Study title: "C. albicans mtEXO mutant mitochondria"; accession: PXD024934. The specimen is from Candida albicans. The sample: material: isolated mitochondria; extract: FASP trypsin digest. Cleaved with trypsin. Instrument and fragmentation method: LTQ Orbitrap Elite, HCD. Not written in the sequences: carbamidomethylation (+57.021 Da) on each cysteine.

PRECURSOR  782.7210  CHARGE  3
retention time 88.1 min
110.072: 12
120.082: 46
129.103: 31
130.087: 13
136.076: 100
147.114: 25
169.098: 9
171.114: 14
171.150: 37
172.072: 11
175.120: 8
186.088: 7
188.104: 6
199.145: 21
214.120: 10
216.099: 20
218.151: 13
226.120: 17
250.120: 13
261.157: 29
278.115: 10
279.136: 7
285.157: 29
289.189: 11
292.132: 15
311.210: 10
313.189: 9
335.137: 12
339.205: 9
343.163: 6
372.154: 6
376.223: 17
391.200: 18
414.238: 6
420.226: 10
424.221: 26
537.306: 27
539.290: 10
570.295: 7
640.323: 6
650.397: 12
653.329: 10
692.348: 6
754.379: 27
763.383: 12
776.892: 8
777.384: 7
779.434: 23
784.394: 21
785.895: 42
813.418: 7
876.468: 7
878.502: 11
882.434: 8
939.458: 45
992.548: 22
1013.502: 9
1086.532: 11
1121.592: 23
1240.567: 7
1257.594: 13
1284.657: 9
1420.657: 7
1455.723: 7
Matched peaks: 147.114 -> y1; 218.151 -> y2; 289.189 -> y3; 376.223 -> y4; 539.290 -> y5; 653.329 -> y6; 754.379 -> y7; 882.434 -> y8; 939.458 -> y9; 1086.532 -> y10; 1257.594 -> y12; 1420.657 -> y13; 199.145 -> b2; 313.189 -> b3; 414.238 -> b4; 813.418 -> b9; 129.103 -> y1-H2O; 130.087 -> y1-NH3; 1240.567 -> y12-NH3; 570.295 -> b6-H2O; 171.150 -> a2; 169.098 -> PA internal; 171.114 -> GL internal; 172.072 -> GN internal; 186.088 -> GQ internal; 188.104 -> NT-CO internal; 214.120 -> VN internal; 216.099 -> NT internal; 226.120 -> PAG internal; 250.120 -> NY-CO internal; 278.115 -> NY internal; 335.137 -> YGN internal; 339.205 -> PAGL internal; 343.163 -> SSPA internal; 391.200 -> GLYG internal; 120.082 -> imm. F; 136.076 -> imm. Y
Plausible peptides:
  VVNTSSPAGLYGNFGQTNYSAAK (99%)
Molecular formula: C103H156N28O35
Calculated mass: 2345.1288 Da
Precursor error: +5.3 ppm
Matched intensity: 62%
Bonds covered: 16 of 22
Source protein: Peroxisomal hydratase-dehydrogenase-epimerase (FOX2, A0A1D8PJ13)
Residues: 145-167
Taxon: Candida albicans
Precursor neutral mass: 2345.141 Da